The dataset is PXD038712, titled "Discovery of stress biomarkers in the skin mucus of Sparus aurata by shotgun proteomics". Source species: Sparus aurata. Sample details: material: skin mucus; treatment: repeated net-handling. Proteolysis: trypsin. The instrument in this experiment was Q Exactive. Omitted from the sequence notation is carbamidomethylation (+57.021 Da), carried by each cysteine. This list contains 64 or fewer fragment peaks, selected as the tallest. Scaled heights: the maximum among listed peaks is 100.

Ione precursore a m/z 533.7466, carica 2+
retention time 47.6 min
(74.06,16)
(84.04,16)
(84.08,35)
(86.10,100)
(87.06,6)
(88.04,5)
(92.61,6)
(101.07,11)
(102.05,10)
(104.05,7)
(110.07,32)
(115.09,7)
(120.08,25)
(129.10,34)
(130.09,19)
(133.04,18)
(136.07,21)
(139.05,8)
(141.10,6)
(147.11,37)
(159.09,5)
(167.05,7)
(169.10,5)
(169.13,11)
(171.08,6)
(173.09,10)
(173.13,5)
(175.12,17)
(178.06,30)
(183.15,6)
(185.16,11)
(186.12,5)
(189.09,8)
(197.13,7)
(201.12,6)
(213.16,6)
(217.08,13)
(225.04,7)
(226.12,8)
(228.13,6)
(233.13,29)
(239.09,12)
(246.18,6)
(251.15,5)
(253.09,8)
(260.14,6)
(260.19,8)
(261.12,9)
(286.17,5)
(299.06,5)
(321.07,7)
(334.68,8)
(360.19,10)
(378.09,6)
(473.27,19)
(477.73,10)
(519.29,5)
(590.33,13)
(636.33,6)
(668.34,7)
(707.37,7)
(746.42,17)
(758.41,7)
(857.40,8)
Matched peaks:
m/z 84.08: imm K-NH3
m/z 86.10: imm L/I
m/z 129.10: y1-H2O
m/z 130.09: y1-NH3
m/z 133.04: a1
m/z 147.11: y1
m/z 228.13: int. GVA
m/z 246.18: y2
m/z 321.07: b2
m/z 378.09: b3
m/z 519.29: y4
m/z 590.33: y5
m/z 746.42: y7
Potential peptides:
- CCGVACLVK 99%
PTMs: only the fixed ones
Precursor error: +1.6 ppm
Backbone bonds with an ion: 6 of 8
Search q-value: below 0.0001